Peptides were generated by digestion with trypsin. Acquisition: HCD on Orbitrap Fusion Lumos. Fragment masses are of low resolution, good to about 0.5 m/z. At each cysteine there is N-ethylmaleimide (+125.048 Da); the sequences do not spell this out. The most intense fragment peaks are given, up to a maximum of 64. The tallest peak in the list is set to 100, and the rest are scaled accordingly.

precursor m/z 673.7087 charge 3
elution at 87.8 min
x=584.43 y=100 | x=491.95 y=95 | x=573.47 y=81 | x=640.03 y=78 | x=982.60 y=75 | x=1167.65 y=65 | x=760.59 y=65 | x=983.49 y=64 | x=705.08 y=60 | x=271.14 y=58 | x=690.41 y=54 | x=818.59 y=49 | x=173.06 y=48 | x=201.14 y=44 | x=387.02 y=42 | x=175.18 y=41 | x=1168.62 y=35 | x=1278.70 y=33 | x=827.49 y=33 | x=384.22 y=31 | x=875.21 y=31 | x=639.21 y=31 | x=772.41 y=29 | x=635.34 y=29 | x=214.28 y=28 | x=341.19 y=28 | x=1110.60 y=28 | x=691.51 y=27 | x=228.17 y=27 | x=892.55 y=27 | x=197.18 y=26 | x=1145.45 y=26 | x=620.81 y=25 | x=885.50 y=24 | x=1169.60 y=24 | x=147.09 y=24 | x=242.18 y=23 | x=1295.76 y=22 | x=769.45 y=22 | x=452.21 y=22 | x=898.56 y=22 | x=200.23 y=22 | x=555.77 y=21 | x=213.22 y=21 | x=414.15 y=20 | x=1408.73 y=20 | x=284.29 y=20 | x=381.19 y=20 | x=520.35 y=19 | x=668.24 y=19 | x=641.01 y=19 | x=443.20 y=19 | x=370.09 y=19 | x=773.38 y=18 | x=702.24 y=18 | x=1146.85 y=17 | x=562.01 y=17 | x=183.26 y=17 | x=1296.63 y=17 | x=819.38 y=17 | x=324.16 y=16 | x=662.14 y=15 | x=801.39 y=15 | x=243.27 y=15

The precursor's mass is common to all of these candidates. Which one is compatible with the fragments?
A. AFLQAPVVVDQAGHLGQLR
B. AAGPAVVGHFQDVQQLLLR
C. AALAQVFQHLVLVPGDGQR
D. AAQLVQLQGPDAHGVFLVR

Pick D, AAQLVQLQGPDAHGVFLVR. b and y ions matched in the spectrum: 3 for A, 5 for B, 2 for C and 17 for D.

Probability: 99%
Peak annotations: y11++ = 584.43 | y11+ = 1167.65 | y13++ = 705.08 | b3+ = 271.14 | y6+ = 690.41 | y15++ = 818.59 | y1+ = 175.18 | y11+ iso1 = 1168.62 | y7+ = 827.49 | b4+ = 384.22 | y16++ = 875.21 | y10+ = 1110.60 | y6+ iso1 = 691.51 | b5++ = 242.18 | y12+ = 1295.76 | y8+ = 898.56 | y10++ = 555.77 | y7++ = 414.15 | y13+ = 1408.73 | y12+ iso1 = 1296.63